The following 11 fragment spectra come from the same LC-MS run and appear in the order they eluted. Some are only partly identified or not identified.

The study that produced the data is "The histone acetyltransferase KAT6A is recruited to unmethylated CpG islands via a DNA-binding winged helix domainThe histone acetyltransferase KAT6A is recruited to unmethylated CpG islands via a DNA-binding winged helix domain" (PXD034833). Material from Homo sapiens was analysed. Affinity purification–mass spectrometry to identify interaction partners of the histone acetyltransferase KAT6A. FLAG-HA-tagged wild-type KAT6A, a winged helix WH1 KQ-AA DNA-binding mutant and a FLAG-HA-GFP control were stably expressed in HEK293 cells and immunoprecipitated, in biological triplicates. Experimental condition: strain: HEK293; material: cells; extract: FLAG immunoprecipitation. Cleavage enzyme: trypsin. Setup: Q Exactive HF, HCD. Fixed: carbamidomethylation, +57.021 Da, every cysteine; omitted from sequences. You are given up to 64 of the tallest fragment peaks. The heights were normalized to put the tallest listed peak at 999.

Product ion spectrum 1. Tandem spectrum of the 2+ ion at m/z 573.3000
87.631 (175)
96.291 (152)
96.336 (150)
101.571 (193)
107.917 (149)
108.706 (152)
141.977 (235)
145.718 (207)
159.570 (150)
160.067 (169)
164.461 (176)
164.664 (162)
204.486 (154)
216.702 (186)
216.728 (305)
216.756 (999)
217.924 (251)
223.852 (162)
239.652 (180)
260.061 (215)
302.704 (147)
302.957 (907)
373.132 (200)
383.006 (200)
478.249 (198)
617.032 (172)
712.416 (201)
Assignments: no assignments
Top candidate: no reliable match

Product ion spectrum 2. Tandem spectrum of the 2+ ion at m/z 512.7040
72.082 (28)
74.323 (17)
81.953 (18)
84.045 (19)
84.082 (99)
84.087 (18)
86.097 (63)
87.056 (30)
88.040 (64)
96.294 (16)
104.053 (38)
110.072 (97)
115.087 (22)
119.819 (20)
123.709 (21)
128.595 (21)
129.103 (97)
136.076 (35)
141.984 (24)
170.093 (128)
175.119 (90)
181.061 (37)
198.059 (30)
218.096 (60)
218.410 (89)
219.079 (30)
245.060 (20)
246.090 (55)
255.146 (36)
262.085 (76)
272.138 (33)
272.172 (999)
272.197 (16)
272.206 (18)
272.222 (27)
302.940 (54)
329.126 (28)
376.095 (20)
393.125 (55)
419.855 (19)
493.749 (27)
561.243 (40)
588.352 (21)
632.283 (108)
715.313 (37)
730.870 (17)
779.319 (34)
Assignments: no assignments
Top candidate: no peptide assigned

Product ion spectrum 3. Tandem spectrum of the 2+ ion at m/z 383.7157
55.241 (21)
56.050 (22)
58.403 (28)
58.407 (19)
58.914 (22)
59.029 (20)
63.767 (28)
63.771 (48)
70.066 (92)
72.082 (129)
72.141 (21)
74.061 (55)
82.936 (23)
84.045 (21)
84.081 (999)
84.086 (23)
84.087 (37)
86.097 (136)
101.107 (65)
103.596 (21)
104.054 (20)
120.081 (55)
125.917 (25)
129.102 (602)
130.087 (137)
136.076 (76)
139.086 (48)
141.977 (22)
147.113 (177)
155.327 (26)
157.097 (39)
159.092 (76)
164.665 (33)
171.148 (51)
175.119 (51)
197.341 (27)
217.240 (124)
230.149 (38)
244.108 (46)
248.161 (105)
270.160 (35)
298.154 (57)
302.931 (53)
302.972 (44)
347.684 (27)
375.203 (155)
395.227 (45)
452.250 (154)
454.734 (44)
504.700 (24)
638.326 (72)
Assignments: no assignments
Top candidate: unidentified

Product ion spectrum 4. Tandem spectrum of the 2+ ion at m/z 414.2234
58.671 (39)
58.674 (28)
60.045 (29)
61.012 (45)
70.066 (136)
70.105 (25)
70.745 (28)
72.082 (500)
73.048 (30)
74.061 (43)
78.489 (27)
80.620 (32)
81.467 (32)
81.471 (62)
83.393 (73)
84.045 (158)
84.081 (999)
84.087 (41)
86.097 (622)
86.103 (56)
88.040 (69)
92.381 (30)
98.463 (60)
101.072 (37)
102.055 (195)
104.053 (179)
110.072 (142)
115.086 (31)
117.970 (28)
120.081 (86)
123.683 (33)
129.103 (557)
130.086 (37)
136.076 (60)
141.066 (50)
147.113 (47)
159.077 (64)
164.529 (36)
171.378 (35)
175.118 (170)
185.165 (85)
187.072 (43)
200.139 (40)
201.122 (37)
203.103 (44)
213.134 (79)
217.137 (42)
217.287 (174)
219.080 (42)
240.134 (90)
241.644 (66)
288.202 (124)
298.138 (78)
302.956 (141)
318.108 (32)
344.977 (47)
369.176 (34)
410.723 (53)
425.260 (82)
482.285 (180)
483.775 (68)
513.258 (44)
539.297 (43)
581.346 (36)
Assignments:
| m/z | ion |
|---|---|
| 175.118 | y1+ +R |
| 288.202 | y2+ +L |
| 425.260 | y3+ +H |
| 203.103 | b2+ +TT |
| 74.061 | a1+ |
| 84.045 | imm(E-H2O) |
| 86.097 | imm(L/I) |
| 102.055 | imm(E) |
| 110.072 | imm(H) |
Top candidate: TTAEHLR (confidence 40%)

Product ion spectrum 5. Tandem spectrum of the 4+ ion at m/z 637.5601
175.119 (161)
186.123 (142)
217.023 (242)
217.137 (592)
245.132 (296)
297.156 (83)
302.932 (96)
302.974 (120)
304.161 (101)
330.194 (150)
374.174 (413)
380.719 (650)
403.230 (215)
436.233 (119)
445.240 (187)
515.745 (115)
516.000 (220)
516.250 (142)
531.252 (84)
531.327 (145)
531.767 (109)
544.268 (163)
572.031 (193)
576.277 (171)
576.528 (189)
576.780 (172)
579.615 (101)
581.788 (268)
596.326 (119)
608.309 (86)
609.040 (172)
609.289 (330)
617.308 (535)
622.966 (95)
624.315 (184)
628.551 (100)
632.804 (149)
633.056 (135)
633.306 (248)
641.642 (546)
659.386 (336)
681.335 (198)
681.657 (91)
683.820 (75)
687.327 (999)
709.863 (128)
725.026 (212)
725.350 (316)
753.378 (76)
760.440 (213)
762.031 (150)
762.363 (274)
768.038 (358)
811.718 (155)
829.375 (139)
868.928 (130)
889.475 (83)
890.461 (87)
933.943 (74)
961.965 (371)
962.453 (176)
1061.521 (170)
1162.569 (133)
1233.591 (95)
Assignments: no assignments
Top candidate: no reliable match

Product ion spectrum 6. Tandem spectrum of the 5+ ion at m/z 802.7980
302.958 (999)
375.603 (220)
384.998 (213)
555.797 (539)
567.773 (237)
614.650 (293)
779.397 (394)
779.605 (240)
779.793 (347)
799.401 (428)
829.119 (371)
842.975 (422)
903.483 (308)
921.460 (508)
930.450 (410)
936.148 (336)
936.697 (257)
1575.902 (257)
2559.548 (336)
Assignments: no assignments
Top candidate: none found

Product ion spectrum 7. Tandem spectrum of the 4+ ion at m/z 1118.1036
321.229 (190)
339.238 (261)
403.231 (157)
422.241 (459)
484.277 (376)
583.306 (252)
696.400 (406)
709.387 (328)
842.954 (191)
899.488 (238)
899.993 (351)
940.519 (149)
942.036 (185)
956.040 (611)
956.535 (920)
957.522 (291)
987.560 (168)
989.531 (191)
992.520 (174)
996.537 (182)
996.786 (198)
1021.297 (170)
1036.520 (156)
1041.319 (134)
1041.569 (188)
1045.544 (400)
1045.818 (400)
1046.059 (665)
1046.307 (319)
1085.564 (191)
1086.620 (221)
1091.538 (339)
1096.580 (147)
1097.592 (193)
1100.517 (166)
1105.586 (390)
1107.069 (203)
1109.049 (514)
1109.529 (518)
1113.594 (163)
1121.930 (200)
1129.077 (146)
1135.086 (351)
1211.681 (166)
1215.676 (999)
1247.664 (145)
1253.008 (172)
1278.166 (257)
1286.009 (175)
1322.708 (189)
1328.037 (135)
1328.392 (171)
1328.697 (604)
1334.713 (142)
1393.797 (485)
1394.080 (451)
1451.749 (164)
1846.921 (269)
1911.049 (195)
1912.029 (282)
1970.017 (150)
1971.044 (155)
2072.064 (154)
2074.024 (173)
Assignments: no assignments
Top candidate: no confident match

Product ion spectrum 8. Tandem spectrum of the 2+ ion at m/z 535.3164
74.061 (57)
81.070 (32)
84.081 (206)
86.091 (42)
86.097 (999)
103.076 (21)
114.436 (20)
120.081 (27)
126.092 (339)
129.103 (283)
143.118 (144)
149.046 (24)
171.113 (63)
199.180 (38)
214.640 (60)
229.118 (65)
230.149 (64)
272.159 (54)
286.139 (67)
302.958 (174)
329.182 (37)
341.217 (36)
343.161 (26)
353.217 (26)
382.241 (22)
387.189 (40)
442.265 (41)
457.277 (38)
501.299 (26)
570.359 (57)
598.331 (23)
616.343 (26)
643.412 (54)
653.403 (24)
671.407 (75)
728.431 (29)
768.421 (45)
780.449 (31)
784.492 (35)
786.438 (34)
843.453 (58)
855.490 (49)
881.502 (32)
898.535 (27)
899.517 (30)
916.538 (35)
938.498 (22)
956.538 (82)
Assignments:
| m/z | ion |
|---|---|
| 671.407 | y5+ |
| 784.492 | y6+ +L |
| 899.517 | y7+ +D |
| 956.538 | y8+ +G |
| 171.113 | b2+ +LG |
| 286.139 | b3+ +D |
| 881.502 | y7-H2O+ |
| 143.118 | a2+ |
| 229.118 | internal DL |
| 86.097 | imm(L/I) |
Top candidate: LGDLSPRRR (confidence 45%)

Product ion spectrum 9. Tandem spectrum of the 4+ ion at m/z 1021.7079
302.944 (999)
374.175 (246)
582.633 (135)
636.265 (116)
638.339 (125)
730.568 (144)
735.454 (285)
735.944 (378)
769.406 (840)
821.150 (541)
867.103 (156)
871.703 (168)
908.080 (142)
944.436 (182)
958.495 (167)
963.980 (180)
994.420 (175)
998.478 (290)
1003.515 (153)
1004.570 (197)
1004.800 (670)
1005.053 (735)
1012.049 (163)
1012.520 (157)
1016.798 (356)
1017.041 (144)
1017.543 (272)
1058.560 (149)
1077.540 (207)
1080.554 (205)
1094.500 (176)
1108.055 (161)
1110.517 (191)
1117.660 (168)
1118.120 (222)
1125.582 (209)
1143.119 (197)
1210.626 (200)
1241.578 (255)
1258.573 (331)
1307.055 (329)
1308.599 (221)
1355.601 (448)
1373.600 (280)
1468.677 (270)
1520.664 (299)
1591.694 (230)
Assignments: no assignments
Top candidate: no confident match

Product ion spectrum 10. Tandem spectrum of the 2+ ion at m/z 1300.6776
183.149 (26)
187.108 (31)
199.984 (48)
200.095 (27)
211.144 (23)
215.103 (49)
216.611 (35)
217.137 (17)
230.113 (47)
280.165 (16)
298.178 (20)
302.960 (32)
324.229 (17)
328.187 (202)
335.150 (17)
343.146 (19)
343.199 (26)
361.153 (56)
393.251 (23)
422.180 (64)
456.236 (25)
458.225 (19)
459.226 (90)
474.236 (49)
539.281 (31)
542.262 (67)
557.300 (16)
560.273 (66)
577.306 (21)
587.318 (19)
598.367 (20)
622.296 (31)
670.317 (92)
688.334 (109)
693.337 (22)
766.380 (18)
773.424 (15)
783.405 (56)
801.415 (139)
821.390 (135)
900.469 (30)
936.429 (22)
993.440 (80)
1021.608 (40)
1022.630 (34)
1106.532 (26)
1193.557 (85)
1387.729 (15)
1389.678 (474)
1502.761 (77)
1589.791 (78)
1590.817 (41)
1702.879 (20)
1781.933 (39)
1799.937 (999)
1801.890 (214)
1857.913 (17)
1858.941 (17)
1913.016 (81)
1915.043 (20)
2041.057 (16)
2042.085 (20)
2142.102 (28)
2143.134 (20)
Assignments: no assignments
Top candidate: no peptide assigned

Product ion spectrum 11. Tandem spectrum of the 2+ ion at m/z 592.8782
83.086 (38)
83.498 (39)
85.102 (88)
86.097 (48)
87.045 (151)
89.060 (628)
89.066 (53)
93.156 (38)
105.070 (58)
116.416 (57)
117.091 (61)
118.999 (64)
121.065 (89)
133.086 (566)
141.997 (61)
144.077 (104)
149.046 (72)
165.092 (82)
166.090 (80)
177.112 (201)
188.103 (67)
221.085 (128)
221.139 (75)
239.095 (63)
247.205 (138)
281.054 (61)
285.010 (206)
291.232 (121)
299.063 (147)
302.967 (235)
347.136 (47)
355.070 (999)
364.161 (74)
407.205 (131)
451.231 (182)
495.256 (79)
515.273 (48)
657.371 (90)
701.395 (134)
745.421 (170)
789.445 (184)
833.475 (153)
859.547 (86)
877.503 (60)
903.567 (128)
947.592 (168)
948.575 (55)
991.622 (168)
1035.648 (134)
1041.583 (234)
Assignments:
| m/z | ion |
|---|---|
| 745.421 | y6+ |
| 86.097 | imm(L/I) |
Top candidate: LVKVNIPFVR (confidence 45%)